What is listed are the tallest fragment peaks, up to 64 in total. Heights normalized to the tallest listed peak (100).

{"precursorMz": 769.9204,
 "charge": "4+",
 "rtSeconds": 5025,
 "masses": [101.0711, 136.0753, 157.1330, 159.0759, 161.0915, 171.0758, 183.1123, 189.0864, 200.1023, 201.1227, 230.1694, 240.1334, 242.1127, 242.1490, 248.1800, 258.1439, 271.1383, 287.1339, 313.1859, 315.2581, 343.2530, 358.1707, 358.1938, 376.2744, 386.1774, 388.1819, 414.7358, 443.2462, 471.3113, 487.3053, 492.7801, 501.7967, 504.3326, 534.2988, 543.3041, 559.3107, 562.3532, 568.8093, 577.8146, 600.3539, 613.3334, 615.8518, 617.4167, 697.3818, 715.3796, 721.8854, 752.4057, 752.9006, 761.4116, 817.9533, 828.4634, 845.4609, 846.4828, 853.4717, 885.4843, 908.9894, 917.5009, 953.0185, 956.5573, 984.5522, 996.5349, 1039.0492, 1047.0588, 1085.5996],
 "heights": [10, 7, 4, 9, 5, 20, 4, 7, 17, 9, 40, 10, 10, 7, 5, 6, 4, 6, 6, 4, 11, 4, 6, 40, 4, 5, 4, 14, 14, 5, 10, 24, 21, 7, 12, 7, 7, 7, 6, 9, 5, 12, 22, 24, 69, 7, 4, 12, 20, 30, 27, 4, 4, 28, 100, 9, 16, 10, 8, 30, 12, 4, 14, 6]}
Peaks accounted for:
376.2744 → y1
504.3326 → y2
617.4167 → y3
846.4828 → y5
501.7967 → y6(2+)
559.3107 → y7(2+)
615.8518 → y8(2+)
697.3818 → y9(2+)
761.4116 → y10(2+)
817.9533 → y11(2+)
853.4717 → y12(2+)
917.5009 → y13(2+)
953.0185 → y14(2+)
996.5349 → y15(2+)
1047.0588 → y16(2+)
343.2530 → b1
471.3113 → b2
600.3539 → b3
715.3796 → b4
828.4634 → b5
885.4843 → b6
984.5522 → b7
1085.5996 → b8
487.3053 → y2-17
752.4057 → y10-18(2+)
752.9006 → y10-17(2+)
908.9894 → y13-17(2+)
315.2581 → a1
956.5573 → a7
159.0759 → internal SA
161.0915 → internal TS-28
171.0758 → internal TS-18
183.1123 → internal VT-18
189.0864 → internal TS
200.1023 → internal AQ
201.1227 → internal VT
240.1334 → internal GVT-18
242.1490 → internal LQ
258.1439 → internal GVT
271.1383 → internal AQA
287.1339 → internal SAQ
313.1859 → internal QAL
358.1707 → internal SAQA
386.1774 → internal DRN
388.1819 → internal TSAQ
101.0711 → imm(Q)
136.0753 → imm(Y)
230.1694 → tag ion
Proposed sequence: (tmt)-LQEDLGVTSAQALQYLDRNDLQK(tmt) 99%
Modified residues: a TMT 6/10/11-plex tag on the N-terminus and a TMT 6/10/11-plex tag on K23
Molecular formula: C128[13C]8H224N34[15N]2O44
Calculated monoisotopic mass: 3075.6606 Da
Explained intensity: 87%
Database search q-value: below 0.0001
Neutral mass: 3075.652 Da
Stretches of unproven order: N19-D20

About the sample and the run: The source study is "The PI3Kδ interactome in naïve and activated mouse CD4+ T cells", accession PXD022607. Organism(s): Mus musculus. Sample details: material: CD4+ T cell blasts; extract: streptavidin affinity purification; mixed: p110δ-AviTag vs control pull-down, unstimulated vs TCR-stimulated. enzyme=trypsin. Acquisition details: instrument Q Exactive Plus, fragmentation HCD.